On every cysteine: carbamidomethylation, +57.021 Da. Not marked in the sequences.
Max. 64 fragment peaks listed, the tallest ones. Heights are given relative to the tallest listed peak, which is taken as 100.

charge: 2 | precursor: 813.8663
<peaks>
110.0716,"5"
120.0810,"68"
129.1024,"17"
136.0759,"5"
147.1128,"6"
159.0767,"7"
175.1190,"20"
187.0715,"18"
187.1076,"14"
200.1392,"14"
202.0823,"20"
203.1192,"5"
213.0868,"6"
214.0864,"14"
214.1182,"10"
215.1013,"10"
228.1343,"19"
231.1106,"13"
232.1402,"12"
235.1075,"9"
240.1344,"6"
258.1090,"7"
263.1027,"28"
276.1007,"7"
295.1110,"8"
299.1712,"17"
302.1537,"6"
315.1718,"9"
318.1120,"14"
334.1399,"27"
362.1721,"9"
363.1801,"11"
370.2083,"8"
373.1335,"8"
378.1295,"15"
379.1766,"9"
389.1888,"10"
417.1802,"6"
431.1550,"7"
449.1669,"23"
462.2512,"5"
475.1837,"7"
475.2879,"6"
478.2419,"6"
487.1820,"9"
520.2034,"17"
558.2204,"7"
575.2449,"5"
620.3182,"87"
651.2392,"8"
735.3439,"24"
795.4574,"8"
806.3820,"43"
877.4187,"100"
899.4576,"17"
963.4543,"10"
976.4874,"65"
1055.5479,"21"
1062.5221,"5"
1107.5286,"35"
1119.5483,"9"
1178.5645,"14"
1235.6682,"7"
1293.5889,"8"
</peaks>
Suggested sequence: ADFDAMVAADGTVMGR, probability 99%
Modifications: none
Calculated mass: 1625.7178 Da
Intensity explained: 65%
Bond coverage: 13 of 15
Source protein: SFRICE_003268 (SFRICE_003268, A0A2H1VLD8)
Position in protein: 623-638
Residues the ladder does not order: A1-D2, G11-T12
Assignments:
- F immonium, 120.0810
- a2, 159.0767
- y1, 175.1190
- b2, 187.0715
- y2, 232.1402
- internal-DF-CO, 235.1075
- internal-AAD, 258.1090
- internal-DF, 263.1027
- internal-AMV, 302.1537
- internal-DAM, 318.1120
- b3, 334.1399
- y3, 363.1801
- internal-DFD, 378.1295
- internal-DAMV, 417.1802
- b4-H2O, 431.1550
- b4, 449.1669
- y4, 462.2512
- b5, 520.2034
- y6, 620.3182
- b6, 651.2392
- y7, 735.3439
- y8, 806.3820
- y9, 877.4187
- y10, 976.4874
- y11, 1107.5286
- y12, 1178.5645
- y13, 1293.5889

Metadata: Organisms in this study: Spodoptera frugiperda and Trichoplusia ni. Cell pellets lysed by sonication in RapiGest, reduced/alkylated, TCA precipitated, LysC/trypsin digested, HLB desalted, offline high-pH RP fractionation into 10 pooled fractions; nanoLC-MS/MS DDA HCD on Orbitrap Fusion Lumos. Conditions of this sample: strain: Sf21; material: cells; extract: tryptic peptides, high pH reversed-phase prefractionated; method: MaxQuant Andromeda peak list, HCD FTMS. Protease used: trypsin. The peak lists were processed by MaxQuant, which moves fragments of known charge to their 1+ m/z.